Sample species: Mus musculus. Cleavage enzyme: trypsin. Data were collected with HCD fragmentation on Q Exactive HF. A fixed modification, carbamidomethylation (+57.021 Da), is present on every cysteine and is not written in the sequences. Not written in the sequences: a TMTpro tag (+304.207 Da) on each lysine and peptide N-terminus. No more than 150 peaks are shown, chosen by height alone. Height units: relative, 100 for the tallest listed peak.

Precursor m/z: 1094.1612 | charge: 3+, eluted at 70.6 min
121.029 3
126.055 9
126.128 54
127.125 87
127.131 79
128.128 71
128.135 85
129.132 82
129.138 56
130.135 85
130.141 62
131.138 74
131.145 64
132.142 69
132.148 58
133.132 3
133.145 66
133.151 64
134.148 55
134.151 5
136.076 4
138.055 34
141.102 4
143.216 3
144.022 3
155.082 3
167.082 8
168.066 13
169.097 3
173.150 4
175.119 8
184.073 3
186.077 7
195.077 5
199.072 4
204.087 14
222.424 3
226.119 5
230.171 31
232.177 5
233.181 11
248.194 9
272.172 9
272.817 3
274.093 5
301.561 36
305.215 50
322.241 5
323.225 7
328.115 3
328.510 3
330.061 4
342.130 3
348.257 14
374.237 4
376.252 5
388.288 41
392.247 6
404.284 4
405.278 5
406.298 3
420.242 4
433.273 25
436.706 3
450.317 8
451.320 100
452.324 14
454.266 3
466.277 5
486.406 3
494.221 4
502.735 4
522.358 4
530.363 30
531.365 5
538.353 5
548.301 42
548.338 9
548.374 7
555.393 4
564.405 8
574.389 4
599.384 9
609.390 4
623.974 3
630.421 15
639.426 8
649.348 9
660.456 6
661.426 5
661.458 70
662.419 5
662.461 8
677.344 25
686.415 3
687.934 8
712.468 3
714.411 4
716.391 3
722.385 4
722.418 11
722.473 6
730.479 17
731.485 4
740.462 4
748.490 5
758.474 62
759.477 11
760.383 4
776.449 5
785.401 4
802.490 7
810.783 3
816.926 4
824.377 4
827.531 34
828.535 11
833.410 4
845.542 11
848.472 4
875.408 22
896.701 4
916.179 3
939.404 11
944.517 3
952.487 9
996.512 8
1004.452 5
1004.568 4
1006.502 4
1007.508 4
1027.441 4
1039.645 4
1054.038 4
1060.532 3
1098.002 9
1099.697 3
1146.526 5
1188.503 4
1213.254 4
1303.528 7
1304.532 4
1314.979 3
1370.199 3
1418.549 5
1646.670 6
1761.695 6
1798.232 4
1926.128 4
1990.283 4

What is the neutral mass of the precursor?
It is 3279.462 Da, since (m/z − 1.00728) × 3 gives that value.

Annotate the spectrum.
- reporter ion, 126.128
- reporter ion, 127.125
- reporter ion, 127.131
- reporter ion, 128.128
- reporter ion, 128.135
- reporter ion, 129.132
- reporter ion, 129.138
- reporter ion, 130.135
- reporter ion, 130.141
- reporter ion, 131.138
- reporter ion, 131.145
- reporter ion, 132.142
- reporter ion, 132.148
- reporter ion, 133.145
- reporter ion, 133.151
- reporter ion, 134.148
- reporter ion, 134.151
- intact tag, 305.215
- a(1)+, 405.278
- b(1)+, 433.273
- y(1)+, 451.320
- y(1)+ iso1, 452.324
- b(2)+, 548.301
- y(2)+, 564.405
- y(6)-H3PO4++, 630.421
- a(3)+, 649.348
- y(3)+, 661.458
- y(3)+ iso1, 662.461
- b(3)+, 677.344
- y(7)-H3PO4++, 687.934
- y(4)-H3PO4+, 730.479
- y(4)-H3PO4+ iso1, 731.485
- b(4)-CH4SO+, 760.383
- internal-LDDK, 776.449
- b(4)+, 824.377
- y(5)-H3PO4+, 827.531
- y(5)-H3PO4+ iso1, 828.535
- b(5)-CH4SO+, 875.408
- b(5)+, 939.404
- b(6)-CH4SO+, 1004.452

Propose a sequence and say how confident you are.
QDEM[Oxidation]DES[Phospho]DDDLDDKPS[Phospho]PIK, 99%

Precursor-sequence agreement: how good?
Computed m/z 1094.1606, giving +0.5 ppm error.

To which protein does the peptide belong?
Arf-GAP with SH3 domain, ANK repeat and PH domain-containing protein 1 (Asap1, Q9QWY8), residues 726 to 744.